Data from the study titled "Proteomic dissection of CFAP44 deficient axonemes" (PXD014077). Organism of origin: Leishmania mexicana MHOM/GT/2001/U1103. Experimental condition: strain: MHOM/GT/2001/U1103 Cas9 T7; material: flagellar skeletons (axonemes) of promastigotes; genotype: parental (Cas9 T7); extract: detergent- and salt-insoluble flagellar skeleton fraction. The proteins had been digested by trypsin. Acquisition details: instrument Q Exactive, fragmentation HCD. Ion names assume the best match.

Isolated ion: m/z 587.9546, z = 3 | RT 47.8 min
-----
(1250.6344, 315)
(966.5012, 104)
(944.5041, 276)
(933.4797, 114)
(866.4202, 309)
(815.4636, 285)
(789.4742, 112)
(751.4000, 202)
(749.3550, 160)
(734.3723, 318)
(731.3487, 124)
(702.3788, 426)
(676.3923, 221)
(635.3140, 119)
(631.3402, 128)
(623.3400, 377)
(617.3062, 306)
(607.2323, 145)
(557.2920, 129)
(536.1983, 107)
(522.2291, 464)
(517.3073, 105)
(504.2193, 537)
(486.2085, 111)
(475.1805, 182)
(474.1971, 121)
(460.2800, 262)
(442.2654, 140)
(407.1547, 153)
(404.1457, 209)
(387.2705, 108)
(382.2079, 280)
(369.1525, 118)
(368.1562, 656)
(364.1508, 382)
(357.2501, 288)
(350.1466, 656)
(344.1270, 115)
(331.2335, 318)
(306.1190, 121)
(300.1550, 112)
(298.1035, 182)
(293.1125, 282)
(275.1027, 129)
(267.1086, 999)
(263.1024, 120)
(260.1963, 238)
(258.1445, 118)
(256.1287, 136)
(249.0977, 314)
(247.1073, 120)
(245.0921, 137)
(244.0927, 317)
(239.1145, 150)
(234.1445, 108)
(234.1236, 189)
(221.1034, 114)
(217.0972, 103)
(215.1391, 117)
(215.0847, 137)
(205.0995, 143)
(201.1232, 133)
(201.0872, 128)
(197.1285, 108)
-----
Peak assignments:
| m/z | ion |
|---|---|
| 260.1963 | y2 |
| 331.2335 | y3 |
| 460.2800 | y4 |
| 623.3400 | y5 |
| 751.4000 | y6 |
| 866.4202 | y7 |
| 267.1086 | b2 |
| 368.1562 | b3 |
| 522.2291 | b5 |
| 635.3140 | b6 |
| 749.3550 | b7 |
| 442.2654 | y4-H2O |
| 734.3723 | y6-NH3 |
| 249.0977 | b2-H2O |
| 350.1466 | b3-H2O |
| 504.2193 | b5-H2O |
| 617.3062 | b6-H2O |
| 731.3487 | b7-H2O |
| 239.1145 | a2 |
| 201.0872 | EA internal |
| 244.0927 | DQ internal |
| 256.1287 | TPG internal |
| 263.1024 | FD internal |
| 275.1027 | YE-H2O internal |
| 293.1125 | YE internal |
| 364.1508 | YEA internal |
| 382.2079 | PGIN internal |
| 407.1547 | DQY internal |
| 536.1983 | DQYE internal |
ID: EHTPGINFDQYEAIK [secure]
Monoisotopic mass: 1760.8370 Da; Matched intensity: 61%; Bond coverage: 11 of 14; Protein match: Probable eukaryotic initiation factor 4A (LMXM_31_0400, E9B2G1); Precursor neutral mass: 1760.842 Da; Order not shown by the fragments: E1-H2, P4-G5, I14-K15